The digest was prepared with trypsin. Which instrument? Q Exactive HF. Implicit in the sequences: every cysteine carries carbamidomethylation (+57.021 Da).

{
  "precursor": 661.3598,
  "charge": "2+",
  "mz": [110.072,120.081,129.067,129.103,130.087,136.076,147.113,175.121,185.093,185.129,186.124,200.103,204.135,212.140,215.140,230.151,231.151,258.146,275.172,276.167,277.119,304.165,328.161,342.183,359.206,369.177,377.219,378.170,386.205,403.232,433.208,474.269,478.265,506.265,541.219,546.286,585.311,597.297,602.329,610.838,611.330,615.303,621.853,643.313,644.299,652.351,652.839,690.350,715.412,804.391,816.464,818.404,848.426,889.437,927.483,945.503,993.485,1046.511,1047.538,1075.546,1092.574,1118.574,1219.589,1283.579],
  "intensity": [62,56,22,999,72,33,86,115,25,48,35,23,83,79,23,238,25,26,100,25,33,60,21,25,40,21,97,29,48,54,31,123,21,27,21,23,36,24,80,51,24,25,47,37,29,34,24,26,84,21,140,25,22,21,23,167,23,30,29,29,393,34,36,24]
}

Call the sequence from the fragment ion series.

The neutral mass of the precursor (m/z 661.3598, 2+) is 1320.705 Da.

y series | from C-terminus | start H2O + H+ (19.018):
y1 147.113: +128.095 = K
y2 204.135: +57.022 = G
y3 275.172: +71.037 = A
y4 403.232: +128.060 = Q
y5 474.269: +71.037 = A
y6 602.329: +128.060 = Q
y7 715.412: +113.083 = L/I
y8 816.464: +101.052 = T
y9 945.503: +129.039 = E
y10 1092.574: +147.071 = F
End of the y ladder to MH+: 229.14 = possibly K + T

b ladder, starting at 1.007 for a proton, read from the N-terminus:
b2 230.151: +229.144 = possibly K + T
b3 377.219: +147.068 = F
b4 506.265: +129.046 = E

Sequence with mass gaps: [229.144]FETLQAQAGK. L = Leu or Ile.

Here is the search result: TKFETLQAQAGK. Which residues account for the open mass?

229.144: TK, 229.143 by calculation
Its calculated mass is 1320.704 Da, and the precursor gives 1320.705.

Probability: 99%
Peak labels:
m/z 147.113: y1
m/z 204.135: y2
m/z 275.172: y3
m/z 403.232: y4
m/z 474.269: y5
m/z 602.329: y6
m/z 715.412: y7
m/z 816.464: y8
m/z 945.503: y9
m/z 1092.574: y10
m/z 610.838: y11^2
m/z 230.151: b2
m/z 377.219: b3
m/z 506.265: b4
m/z 129.103: y1-H2O
m/z 130.087: y1-NH3
m/z 186.124: y2-H2O
m/z 258.146: y3-NH3
m/z 386.205: y4-NH3
m/z 1075.546: y10-NH3
m/z 212.140: b2-H2O
m/z 359.206: b3-H2O
m/z 478.265: a4
m/z 652.351: parent-H2O^2
m/z 129.067: int(AG)
m/z 200.103: int(QA)
m/z 215.140: int(TL)
m/z 277.119: int(FE)
m/z 328.161: int(QAQ)
m/z 378.170: int(FET)
m/z 120.081: immonium F